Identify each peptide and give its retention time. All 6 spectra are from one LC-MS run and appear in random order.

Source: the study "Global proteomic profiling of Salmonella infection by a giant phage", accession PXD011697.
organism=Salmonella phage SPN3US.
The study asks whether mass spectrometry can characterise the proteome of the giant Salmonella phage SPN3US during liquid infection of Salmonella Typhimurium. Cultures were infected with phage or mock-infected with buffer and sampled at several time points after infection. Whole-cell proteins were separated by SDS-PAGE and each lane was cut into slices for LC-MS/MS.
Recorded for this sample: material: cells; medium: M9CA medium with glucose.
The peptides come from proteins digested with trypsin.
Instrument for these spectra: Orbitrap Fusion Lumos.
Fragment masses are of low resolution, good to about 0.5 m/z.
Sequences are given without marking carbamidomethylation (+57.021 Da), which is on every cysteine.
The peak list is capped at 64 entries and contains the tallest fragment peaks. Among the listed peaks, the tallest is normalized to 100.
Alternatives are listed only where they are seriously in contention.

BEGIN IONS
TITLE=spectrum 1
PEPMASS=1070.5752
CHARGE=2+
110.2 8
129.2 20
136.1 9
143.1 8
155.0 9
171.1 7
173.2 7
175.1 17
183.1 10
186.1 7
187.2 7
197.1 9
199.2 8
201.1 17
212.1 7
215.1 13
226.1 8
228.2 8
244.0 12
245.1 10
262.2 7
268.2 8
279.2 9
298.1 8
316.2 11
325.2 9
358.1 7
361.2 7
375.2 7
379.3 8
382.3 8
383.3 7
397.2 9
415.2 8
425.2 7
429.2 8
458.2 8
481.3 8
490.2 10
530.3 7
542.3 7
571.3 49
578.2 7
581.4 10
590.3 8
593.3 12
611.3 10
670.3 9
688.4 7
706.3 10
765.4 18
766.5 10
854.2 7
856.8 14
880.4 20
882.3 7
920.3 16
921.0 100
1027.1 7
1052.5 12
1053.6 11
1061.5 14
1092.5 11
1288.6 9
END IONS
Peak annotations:
* 175.1 = y1 +R
* 262.2 = y2 +S
* 375.2 = y3 +L
* 571.3 = y5 +PV
* 670.3 = y6 +V
* 880.4 = y8 +PL
* 155.0 = b2 +GP
* 268.2 = b3 +L
* 382.3 = b4 +N
* 481.3 = b5 +V
* 244.0 = y2-H2O
* 358.1 = y3-NH3
* 765.4 = y7-H2O
* 611.3 = b6-NH3
* 854.2 = b8-NH3
* 1061.5 = precursor-H2O 2+
Plausible peptides:
1. GPLNVFENIEM(ox)PLVPVLSR (99%)
Elution time: 104.0 minutes

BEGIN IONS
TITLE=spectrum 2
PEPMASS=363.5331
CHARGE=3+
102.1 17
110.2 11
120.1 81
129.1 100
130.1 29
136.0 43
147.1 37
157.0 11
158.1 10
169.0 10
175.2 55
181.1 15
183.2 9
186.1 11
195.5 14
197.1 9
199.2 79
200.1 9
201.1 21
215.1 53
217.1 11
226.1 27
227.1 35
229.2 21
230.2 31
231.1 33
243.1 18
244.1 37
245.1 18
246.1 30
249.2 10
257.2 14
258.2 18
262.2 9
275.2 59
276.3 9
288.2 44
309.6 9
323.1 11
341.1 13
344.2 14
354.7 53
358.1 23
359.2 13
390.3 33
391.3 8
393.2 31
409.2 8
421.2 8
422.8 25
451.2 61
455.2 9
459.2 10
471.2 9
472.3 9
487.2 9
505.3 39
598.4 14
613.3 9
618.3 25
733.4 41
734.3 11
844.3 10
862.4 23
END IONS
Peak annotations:
* 147.1 = y1 +K
* 275.2 = y2 +K
* 390.3 = y3 +D
* 505.3 = y4 +D
* 618.3 = y5 +L
* 309.6 = y5 2+
* 733.4 = y6 +D
* 862.4 = y7 +E
* 288.2 = y7 3+
* 227.1 = b2 +LL
* 471.2 = b4 +ED
* 129.1 = y1-H2O
* 257.2 = y2-H2O
* 258.2 = y2-NH3
* 199.2 = a2
* 391.3 = y3 13C
* 734.3 = y6 13C
Plausible peptides:
1. LLEDLDDKK (99%)
Elution time: 44.3 minutes

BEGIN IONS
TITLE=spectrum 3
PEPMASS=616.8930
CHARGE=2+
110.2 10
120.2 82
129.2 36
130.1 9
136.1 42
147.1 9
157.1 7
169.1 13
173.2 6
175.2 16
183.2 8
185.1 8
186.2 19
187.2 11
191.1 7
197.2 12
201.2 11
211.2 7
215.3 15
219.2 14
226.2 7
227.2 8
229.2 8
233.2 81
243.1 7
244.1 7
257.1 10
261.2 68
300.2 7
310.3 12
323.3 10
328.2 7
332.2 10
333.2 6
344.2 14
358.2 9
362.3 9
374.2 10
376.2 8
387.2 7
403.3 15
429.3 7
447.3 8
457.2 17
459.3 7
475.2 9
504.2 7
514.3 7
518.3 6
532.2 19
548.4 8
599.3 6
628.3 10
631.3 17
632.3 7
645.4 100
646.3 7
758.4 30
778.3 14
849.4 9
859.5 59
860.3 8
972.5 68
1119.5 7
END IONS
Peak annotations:
* 175.2 = y1 +R
* 548.4 = y4 +LFI
* 645.4 = y5 +P
* 323.3 = y5 2+
* 758.4 = y6 +L
* 859.5 = y7 +T
* 972.5 = y8 +L
* 261.2 = b2 +LF
* 374.2 = b3 +L
* 475.2 = b4 +T
* 157.1 = y1-H2O
* 628.3 = y5-NH3
* 243.1 = b2-H2O
* 244.1 = b2-NH3
* 457.2 = b4-H2O
* 233.2 = a2
* 447.3 = a4
* 120.2 = Imm-F
* 646.3 = y5 13C
* 860.3 = y7 13C
Plausible peptides:
1. LFLTLPLFIR (99%)
Elution time: 104.7 minutes

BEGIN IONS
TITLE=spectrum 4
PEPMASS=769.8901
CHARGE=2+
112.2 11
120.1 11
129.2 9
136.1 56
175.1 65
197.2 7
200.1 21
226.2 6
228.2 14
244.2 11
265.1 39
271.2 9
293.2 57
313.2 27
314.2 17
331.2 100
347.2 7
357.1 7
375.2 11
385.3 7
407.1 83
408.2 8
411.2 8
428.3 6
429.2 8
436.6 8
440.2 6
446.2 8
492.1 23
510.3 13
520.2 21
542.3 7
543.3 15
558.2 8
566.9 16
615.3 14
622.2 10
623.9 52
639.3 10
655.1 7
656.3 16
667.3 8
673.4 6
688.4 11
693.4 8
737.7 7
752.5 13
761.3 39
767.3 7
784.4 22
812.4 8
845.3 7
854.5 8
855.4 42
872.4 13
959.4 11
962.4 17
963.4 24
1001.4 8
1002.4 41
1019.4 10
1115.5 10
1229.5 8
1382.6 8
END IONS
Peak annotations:
* 175.1 = y1 +R
* 331.2 = y2 +R
* 446.2 = y3 +D
* 673.4 = y5 +LN
* 872.4 = y7 +AQ
* 436.6 = y7 2+
* 1019.4 = y8 +F
* 510.3 = y8 2+
* 566.9 = y9 2+ +L
* 623.9 = y10 2+ +N
* 688.4 = y11 2+ +E
* 293.2 = b2 +YE
* 407.1 = b3 +N
* 520.2 = b4 +L
* 667.3 = b5 +F
* 313.2 = y2-H2O
* 429.2 = y3-NH3
* 542.3 = y4-H2O
* 543.3 = y4-NH3
* 656.3 = y5-NH3
* 784.4 = y6-NH3
* 854.5 = y7-H2O
* 855.4 = y7-NH3
* 1001.4 = y8-H2O
* 1002.4 = y8-NH3
* 1115.5 = y9-NH3
* 1229.5 = y10-NH3
* 962.4 = b8-NH3
* 265.1 = a2
* 492.1 = a4
* 639.3 = a5
* 761.3 = precursor-H2O 2+
* 120.1 = Imm-F
* 408.2 = b3 13C
Plausible peptides:
1. YENLFAQLNDRR (99%)
Elution time: 58.1 minutes

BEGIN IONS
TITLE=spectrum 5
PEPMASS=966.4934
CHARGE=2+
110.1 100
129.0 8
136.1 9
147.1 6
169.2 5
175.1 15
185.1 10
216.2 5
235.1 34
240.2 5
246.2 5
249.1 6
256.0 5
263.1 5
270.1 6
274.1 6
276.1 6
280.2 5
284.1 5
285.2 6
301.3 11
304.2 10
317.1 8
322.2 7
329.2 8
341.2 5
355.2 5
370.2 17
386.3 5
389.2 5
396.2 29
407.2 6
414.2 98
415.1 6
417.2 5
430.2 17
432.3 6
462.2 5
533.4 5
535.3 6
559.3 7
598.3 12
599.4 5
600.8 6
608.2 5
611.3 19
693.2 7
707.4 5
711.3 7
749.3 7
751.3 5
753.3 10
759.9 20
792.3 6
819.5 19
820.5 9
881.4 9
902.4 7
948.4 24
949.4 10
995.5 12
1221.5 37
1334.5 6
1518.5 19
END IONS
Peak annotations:
* 175.1 = y1 +R
* 246.2 = y2 +A
* 317.1 = y3 +A
* 430.2 = y4 +I
* 559.3 = y5 +E
* 753.3 = y7 +GH
* 881.4 = y8 +Q
* 995.5 = y9 +N
* 1221.5 = y11 +PE
* 611.3 = y11 2+
* 1334.5 = y12 +L
* 1518.5 = y14 +PS
* 759.9 = y14 2+
* 414.2 = b3 +LYH
* 598.3 = b5 +PS
* 819.5 = y15-H2O 2+
* 396.2 = b3-H2O
* 693.2 = b6-H2O
* 249.1 = a2
* 386.3 = a3
* 110.1 = Imm-H
* 136.1 = Imm-Y
* 415.1 = b3 13C
* 599.4 = b5 13C
Plausible peptides:
1. LYHPSLPENQGHEIAAR (99%)
Elution time: 44.2 minutes

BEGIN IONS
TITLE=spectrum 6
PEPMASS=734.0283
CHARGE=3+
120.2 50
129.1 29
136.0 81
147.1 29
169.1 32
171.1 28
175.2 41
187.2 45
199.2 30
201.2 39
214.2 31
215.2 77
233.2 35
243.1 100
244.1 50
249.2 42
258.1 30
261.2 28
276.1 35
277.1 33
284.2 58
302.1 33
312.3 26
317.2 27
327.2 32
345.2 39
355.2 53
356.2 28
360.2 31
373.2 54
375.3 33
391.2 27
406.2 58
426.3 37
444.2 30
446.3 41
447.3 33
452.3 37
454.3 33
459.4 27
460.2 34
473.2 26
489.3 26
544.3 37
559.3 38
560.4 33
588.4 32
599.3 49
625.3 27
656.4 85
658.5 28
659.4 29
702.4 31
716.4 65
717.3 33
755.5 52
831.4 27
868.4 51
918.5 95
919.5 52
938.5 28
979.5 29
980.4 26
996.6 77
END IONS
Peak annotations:
* 147.1 = y1 +K
* 276.1 = y2 +E
* 375.3 = y3 +V
* 446.3 = y4 +A
* 559.3 = y5 +L
* 658.5 = y6 +V
* 918.5 = y8 +PY
* 979.5 = y17 2+
* 243.1 = b2 +IE
* 406.2 = b3 +Y
* 317.2 = b6 2+ +LGG
* 129.1 = y1-H2O
* 215.2 = a2
* 136.0 = Imm-Y
* 919.5 = y8 13C
Plausible peptides:
1. IEYLGGCVNEM(ox)PYVLAVEK (99%)
Elution time: 77.1 minutes